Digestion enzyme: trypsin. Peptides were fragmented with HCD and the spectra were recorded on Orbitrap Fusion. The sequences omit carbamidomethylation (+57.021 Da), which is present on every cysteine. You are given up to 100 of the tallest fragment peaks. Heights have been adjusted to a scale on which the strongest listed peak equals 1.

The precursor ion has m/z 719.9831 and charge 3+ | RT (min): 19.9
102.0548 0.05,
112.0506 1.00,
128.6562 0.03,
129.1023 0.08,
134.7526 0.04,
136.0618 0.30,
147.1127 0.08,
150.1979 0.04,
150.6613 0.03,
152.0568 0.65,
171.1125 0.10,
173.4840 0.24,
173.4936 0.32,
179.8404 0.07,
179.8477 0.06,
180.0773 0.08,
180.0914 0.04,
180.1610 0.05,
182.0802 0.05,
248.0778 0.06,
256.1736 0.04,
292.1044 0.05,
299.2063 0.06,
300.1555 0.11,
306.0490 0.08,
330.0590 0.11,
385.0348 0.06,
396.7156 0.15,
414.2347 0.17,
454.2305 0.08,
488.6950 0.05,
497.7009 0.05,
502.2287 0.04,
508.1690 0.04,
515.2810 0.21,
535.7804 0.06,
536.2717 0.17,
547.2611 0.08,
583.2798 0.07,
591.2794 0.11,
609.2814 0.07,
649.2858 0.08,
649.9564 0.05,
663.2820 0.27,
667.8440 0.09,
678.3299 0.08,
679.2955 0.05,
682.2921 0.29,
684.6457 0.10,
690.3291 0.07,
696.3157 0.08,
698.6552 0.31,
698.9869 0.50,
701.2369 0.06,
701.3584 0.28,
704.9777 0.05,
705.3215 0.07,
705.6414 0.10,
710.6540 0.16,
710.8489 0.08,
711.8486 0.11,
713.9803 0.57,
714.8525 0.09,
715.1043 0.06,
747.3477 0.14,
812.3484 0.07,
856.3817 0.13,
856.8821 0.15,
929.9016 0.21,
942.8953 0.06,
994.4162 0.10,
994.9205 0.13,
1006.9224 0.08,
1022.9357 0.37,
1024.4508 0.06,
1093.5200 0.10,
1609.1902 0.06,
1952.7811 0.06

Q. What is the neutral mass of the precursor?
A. The neutral mass is 2156.927 Da, from (m/z − 1.00728) × 3.

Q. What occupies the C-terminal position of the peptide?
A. Lysine, K.

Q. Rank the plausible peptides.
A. LGEM(ox)W(diox)NNTAADDKQPYEK [90%]

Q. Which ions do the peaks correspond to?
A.
m/z 102.05: E immonium
m/z 129.10: y1-H2O
m/z 147.11: y1
m/z 171.11: b2
m/z 300.16: b3
m/z 396.72: y6 2+
m/z 454.23: y7 2+
m/z 536.27: y4
m/z 547.26: y9 2+
m/z 663.28: y16 3+
m/z 682.29: y17 3+
m/z 690.33: y12 2+
m/z 698.66: prec-CH4SO 3+
m/z 698.99: prec-CH4SO 3+ isotope
m/z 713.98: prec-H2O 3+
m/z 747.35: y13 2+
m/z 856.38: y14 2+
m/z 856.88: y14 2+ isotope
m/z 929.90: y15 2+
m/z 994.42: y16 2+
m/z 994.92: y16 2+ isotope
m/z 1022.94: y17 2+
m/z 1093.52: y9